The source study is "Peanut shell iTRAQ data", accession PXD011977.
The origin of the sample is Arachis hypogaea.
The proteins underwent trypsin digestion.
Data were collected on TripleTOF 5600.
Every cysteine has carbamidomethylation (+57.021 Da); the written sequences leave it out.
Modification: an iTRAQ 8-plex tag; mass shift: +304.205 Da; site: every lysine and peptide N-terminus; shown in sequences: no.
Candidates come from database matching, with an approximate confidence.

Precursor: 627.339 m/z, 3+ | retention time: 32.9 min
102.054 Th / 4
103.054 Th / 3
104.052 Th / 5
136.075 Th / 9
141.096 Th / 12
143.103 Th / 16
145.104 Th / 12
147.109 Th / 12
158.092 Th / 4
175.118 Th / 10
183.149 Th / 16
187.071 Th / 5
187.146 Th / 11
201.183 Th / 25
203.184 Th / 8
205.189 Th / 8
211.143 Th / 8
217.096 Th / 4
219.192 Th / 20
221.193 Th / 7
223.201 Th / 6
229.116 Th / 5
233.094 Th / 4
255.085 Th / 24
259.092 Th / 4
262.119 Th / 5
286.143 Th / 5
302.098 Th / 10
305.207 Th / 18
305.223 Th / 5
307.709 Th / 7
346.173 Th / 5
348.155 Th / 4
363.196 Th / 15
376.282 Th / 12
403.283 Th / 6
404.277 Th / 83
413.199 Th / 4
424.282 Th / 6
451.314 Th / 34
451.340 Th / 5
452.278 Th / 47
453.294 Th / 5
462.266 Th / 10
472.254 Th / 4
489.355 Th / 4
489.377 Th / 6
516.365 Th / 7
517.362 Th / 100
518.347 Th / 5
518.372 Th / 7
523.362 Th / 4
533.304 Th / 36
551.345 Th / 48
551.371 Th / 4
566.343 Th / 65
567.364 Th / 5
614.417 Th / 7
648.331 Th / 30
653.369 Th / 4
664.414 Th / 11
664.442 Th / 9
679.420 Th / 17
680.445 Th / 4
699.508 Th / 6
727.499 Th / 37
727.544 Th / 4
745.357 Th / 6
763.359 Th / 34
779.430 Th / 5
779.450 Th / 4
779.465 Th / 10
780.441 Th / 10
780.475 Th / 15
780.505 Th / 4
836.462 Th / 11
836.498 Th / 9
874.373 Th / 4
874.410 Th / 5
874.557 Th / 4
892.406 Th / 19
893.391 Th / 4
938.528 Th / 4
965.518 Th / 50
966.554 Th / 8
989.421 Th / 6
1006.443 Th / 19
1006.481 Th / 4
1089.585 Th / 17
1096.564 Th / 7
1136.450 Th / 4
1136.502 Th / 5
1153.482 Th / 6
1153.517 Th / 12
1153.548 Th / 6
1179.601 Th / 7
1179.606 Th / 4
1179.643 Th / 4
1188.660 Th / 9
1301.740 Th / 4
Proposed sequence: VIPIFNEN[+0.9840]DAVSTR
Estimated probability: 99%
Molecular formula: C76[13C]7H134N21[15N]O27 | Intensity explained: 38% | Cleavages seen: 12 of 13 | Precursor neutral mass: 1878.995 Da | Residues whose order the peaks leave open: S12-T13
Fragment matches:
102.054: E immonium
158.092: y1-NH3+
175.118: y1+
302.098: int. N[+0.9840]DA
346.173: y3-NH3+
363.196: y3+
376.282: a1+
404.277: b1+
462.266: y4+
472.254: int. PIFN
489.377: a2+
517.362: b2+
533.304: y5+
614.417: b3+
648.331: y6+
699.508: a4+
727.499: b4+
745.357: y7-H2O+
763.359: y7+
874.373: y8-H2O+
874.557: b5+
892.406: y8+
989.421: y9-NH3+
1006.443: y9+
1136.502: y10-NH3+
1153.517: y10+